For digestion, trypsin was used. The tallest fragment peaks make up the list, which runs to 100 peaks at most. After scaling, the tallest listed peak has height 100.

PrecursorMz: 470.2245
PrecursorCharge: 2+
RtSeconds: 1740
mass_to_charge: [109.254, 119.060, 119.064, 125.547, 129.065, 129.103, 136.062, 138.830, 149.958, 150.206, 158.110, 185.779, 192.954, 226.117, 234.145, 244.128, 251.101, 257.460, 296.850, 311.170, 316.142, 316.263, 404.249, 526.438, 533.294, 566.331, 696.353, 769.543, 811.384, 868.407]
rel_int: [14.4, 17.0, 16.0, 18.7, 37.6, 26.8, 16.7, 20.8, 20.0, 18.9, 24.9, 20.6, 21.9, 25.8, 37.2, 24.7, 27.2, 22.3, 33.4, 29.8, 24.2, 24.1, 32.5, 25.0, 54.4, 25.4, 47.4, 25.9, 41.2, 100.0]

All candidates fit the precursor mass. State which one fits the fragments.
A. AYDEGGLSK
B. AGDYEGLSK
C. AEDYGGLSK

Final answer: B, AGDYEGLSK.

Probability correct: 0.99
Assigned peaks: y8 at 868.407, y5 at 533.294, y6 at 696.353, y7 at 811.384, b2 at 129.065, y2 at 234.145, y4 at 404.249, y1-18 at 129.103